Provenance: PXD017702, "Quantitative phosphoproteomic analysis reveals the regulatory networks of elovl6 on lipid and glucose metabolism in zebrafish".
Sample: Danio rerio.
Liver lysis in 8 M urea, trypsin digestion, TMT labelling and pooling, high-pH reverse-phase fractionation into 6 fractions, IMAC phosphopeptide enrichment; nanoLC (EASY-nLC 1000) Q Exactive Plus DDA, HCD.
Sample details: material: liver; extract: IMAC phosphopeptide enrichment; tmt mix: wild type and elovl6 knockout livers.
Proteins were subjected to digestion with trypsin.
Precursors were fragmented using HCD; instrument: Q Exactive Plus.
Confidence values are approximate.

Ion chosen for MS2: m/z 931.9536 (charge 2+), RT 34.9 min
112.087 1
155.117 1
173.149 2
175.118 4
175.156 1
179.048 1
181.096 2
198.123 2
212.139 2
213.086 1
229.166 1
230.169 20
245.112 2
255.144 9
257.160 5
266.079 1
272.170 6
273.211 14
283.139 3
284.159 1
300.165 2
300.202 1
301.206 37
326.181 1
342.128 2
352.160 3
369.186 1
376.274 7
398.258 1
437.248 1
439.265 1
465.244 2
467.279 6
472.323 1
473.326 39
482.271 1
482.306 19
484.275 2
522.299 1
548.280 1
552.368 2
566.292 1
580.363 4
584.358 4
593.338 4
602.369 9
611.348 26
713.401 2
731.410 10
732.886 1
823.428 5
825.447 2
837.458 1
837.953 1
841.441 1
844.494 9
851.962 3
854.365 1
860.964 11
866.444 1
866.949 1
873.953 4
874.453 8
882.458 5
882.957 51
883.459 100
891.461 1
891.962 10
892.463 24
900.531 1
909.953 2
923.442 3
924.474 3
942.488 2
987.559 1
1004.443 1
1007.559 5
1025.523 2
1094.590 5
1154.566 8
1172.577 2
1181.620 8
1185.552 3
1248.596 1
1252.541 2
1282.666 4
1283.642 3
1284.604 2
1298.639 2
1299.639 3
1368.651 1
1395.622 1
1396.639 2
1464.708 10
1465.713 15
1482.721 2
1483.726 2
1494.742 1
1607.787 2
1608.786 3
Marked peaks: 883.459 (parent-H3PO4++ isotope), 882.957 (parent-H3PO4++), 301.206 (b1), 611.348 (y5), 230.169 (cleaved tag), 482.306 (y4), 1465.713 (y13-H3PO4 isotope), 273.211 (a1), 1464.708 (y13-H3PO4), 255.144 (y2-NH3), 1154.566 (b9-H3PO4), 272.170 (y2), 467.279 (b3-H3PO4), 823.428 (y7), 175.118 (y1), 593.338 (y5-H2O), 580.363 (b4-H3PO4), 924.474 (y8), 1185.552 (y10), 1299.639 (y11 isotope), 942.488 (b7-H3PO4), 1298.639 (y11), 1025.523 (y9), 1252.541 (b9), 342.128 (int(PDE)), 398.258 (b2), 841.441 (b6-H3PO4), 112.087 (imm R-NH3)
First choice: (tmt)-APS(ph)IC(cam)TTPDEPIPR
Probability correct: 99%
Could also be: -
Elemental formula: C74[13C]4H129N19[15N]O28PS; Monoisotopic mass: 1861.8848 Da; Precursor mass error: +4.2 ppm; Share of listed intensity explained: 58%; Precursor neutral mass: 1861.893 Da